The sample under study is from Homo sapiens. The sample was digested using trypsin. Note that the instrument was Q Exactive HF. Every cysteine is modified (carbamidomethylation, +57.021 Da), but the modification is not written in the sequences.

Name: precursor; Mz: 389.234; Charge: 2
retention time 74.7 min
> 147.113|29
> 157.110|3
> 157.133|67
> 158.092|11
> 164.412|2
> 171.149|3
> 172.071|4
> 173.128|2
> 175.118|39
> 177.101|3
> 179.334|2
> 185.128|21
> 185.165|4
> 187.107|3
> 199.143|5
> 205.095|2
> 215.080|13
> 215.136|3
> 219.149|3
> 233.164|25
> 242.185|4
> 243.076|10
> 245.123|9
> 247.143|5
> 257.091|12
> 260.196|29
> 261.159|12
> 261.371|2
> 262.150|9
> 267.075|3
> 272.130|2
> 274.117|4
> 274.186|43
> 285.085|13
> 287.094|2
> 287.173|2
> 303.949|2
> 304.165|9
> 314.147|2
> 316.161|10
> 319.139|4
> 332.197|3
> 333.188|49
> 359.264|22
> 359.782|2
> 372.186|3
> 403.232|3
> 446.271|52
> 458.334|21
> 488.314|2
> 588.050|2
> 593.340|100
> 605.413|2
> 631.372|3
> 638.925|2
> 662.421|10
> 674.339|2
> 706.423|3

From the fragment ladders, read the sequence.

The precursor's neutral mass is 776.453 Da, given m/z 389.234 and charge 2+.

Reading the y ions from the C-terminus, with water plus a proton (19.018) as the start:
y1 175.118: +156.100 = R
y2 262.150: +87.032 = S
y3 333.188: +71.038 = A
y4 446.271: +113.083 = L/I
y5 593.340: +147.069 = F
y6 706.423: +113.083 = L/I
Subtract the last y ion from the whole peptide (MH+): 71.04 = A

b-ion ladder, read starting at the N-terminus, from a single proton (1.007):
b2 185.128: +184.121 = perhaps A + L/I (order unknown)
b3 332.197: +147.069 = F

The assignment is ALFLASR, and calculation gives its mass as 776.454 Da. Caveat: nothing in these steps tells L from I.

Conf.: 99%
Fragment annotation: 157.133: a2, 158.092: y1-17, 175.118: y1, 185.128: b2, 233.164: internal LF-28, 245.123: y2-17, 261.159: internal LF, 262.150: y2, 316.161: y3-17, 332.197: b3, 333.188: y3, 446.271: y4, 593.340: y5, 706.423: y6